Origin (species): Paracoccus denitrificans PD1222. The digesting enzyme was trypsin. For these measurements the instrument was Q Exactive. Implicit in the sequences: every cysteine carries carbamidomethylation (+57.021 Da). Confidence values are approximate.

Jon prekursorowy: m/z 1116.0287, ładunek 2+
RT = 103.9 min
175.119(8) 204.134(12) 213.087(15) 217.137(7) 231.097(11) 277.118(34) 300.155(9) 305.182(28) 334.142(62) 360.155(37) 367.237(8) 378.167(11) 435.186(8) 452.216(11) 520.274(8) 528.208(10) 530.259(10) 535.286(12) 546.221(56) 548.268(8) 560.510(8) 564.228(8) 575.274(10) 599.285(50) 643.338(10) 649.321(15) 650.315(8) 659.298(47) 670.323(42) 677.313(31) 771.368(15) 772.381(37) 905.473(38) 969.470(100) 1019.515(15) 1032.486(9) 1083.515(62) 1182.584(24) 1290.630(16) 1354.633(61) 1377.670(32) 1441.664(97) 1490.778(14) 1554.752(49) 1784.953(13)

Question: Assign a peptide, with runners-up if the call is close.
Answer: ETFEGLLSGDVNPTTAFM[Oxidation]TGK
Estimated probability: 0.99

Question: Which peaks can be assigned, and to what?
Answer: 969.47 [y9], 1441.66 [y14], 334.14 [int FEG], 1083.52 [y10], 1354.63 [y13], 546.22 [b5-H2O], 599.29 [y5], 1554.75 [y15], 659.30 [b6-H2O], 670.32 [y6], 905.47 [y9-CH4SO], 360.16 [b3-H2O], 772.38 [b7-H2O], 277.12 [int FE], 1377.67 [y14-CH4SO], 677.31 [b6], 305.18 [y3], 1182.58 [y11], 1290.63 [y13-CH4SO], 213.09 [b2-H2O], 649.32 [a6], 771.37 [y7], 1019.52 [y10-CH4SO], 204.13 [y2], 535.29 [y5-CH4SO], 452.22 [y4], 231.10 [b2], 378.17 [b3], 300.16 [int EGL], 564.23 [b5], 435.19 [y4-NH3]

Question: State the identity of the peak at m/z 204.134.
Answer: Peak m/z 204.134 -> y2: the last 2 residues (GK), charge 1+.